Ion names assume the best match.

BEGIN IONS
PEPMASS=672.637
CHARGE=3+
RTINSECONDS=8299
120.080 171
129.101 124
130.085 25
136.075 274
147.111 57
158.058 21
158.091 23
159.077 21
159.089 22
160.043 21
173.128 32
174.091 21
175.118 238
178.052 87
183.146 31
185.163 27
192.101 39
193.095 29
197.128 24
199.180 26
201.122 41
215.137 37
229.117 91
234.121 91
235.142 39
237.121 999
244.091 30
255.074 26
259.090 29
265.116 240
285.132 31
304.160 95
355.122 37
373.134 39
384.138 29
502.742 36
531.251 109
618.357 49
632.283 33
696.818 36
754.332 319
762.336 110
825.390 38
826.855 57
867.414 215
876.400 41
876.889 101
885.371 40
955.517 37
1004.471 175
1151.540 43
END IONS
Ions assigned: 120.080 (imm(F)), 136.075 (imm(Y)), 158.091 (y1-NH3), 173.128 (internal IS-CO), 175.118 (y1), 201.122 (internal IS), 229.117 (internal VE), 237.121 (a2), 244.091 (internal DQ), 259.090 (internal EE), 265.116 (b2), 285.132 (internal FH), 304.160 (y2), 355.122 (internal EDQ-H2O), 373.134 (internal EDQ), 502.742 (y8++), 632.283 (y10-NH3++), 754.332 (y6), 762.336 (y12++), 826.855 (y13++), 867.414 (y7), 876.400 (y14++), 1004.471 (y8), 1151.540 (y9)
Leading candidate: TYVEDQEFHISSFEER [firm]
Mods: none
Elemental formula: C89H126N22O32
Intensity explained: 74%
Cleavages seen: 9 of 15
Protein match: Titin (TTN, Q8WZ42)
Precursor neutral mass: 2014.889 Da
Residues whose order the peaks leave open: T1-Y2, D5-E7, S11-E14

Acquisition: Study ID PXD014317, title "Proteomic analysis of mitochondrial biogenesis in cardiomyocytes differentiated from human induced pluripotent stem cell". Organisms in this study: Homo sapiens and Mus musculus. Recorded for this sample: material: iPSC-derived cardiomyocytes; time: day 115 of differentiation; extract: mitochondria-enriched protein extract. Digestion: trypsin. Instrument = Q Exactive.